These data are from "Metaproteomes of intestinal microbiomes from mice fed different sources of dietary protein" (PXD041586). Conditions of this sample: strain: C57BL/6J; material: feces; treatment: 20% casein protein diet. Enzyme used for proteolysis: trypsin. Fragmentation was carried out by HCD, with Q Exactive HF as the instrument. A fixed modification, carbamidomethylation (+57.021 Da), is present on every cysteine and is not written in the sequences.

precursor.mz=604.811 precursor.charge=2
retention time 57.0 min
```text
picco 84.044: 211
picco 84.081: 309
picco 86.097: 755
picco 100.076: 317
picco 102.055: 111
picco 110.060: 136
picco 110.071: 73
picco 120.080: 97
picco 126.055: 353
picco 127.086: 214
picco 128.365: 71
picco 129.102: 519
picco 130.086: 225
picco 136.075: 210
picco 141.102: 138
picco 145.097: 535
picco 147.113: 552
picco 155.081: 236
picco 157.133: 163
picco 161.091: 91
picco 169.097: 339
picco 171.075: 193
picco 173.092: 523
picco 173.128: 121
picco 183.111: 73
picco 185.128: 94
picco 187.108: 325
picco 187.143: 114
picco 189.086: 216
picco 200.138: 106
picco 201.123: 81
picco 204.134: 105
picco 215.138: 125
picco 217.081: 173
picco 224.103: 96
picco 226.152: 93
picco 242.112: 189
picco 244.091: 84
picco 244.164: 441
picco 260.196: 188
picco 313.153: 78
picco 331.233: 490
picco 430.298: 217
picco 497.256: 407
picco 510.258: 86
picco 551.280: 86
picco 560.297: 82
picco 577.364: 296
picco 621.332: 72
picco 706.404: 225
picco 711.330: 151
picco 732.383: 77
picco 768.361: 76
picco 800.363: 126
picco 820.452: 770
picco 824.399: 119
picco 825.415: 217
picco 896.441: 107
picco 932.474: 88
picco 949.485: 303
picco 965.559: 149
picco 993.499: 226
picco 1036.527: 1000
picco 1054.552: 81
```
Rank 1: ATSENEFVALK
Probability: 0.99
Other candidates: -
Mods: none; Chemical formula: C53H85N13O19; Monoisotopic mass: 1207.6085 Da; Share of listed intensity explained: 62%; Cleavages seen: 9 of 10; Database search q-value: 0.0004; Source protein: Keratin, type II cuticular 87 (Krt87, Q6IMF0); Location: 207-217; Measured neutral mass: 1207.607 Da
Assignments: imm E-H2O at 84.044, imm K-NH3 at 84.081, imm L/I at 86.097, imm E at 102.055, imm F at 120.080, y1-H2O at 129.102, y1-NH3 at 130.086, a2 at 145.097, y1 at 147.113, b2-H2O at 155.081, internal AL-CO at 157.133, internal TS-CO at 161.091, internal TS-H2O at 171.075, b2 at 173.092, internal AL at 185.128, internal TS at 189.086, internal SE at 217.081, b3-H2O at 242.112, internal EN at 244.091, y2 at 260.196, y3 at 331.233, y4 at 430.298, y9-NH3(2+) at 510.258, y5 at 577.364, y6 at 706.404, y7 at 820.452, y8-NH3 at 932.474, y8 at 949.485, y9 at 1036.527